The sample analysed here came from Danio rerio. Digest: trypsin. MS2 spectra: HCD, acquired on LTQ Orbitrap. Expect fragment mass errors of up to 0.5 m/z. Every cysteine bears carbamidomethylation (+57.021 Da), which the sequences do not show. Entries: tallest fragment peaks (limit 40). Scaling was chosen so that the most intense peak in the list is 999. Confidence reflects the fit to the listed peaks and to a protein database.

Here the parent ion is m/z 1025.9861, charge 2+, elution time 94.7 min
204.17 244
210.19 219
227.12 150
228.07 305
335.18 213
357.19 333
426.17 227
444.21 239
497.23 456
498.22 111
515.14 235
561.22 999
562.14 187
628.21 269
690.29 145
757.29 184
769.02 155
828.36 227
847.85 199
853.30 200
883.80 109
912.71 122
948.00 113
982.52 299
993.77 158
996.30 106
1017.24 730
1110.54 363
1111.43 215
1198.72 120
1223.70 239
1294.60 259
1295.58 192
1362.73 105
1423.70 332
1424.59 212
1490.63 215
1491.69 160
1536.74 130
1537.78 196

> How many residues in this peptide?
Its length is 18 residues.

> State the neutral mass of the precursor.
Neutral mass: 2049.958 Da; formula: (m/z − 1.00728) × 2.

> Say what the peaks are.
{"204.17": "y2+ +GK", "335.18": "y3+ +M", "561.22": "y5+ +PE", "690.29": "y6+ +E", "853.30": "y7+ +Y", "982.52": "y8+ +E", "1110.54": "y9+ +K", "1223.70": "y10+ +L", "1294.60": "y11+ +A", "1423.70": "y12+ +E", "1536.74": "y13+ +I", "769.02": "y13++", "847.85": "y15++ +SA", "912.71": "y16++ +E", "948.00": "y17++ +A", "228.07": "b2+ +(ac)-NA", "357.19": "b3+ +E", "444.21": "b4+ +S", "515.14": "b5+ +A", "628.21": "b6+ +I", "757.29": "b7+ +E", "828.36": "b8+ +A", "1198.72": "b11+ +LKE", "1490.63": "b13+ +YE", "210.19": "b2-H2O+", "426.17": "b4-H2O+", "497.23": "b5-H2O+", "1017.24": "precursor-H2O++", "562.14": "y5+ iso1", "1111.43": "y9+ iso1", "1295.58": "y11+ iso1", "1424.59": "y12+ iso1", "1491.69": "b13+ iso1"}

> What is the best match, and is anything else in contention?
1. (ac)-NAESAIEALKEYEPEMGK, high, 90%

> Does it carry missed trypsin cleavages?
Yes: after K10 (1 in all).

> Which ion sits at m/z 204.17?
The ion at m/z 204.17 is y2+, corresponding to the last 2 residues (GK), charge 1+.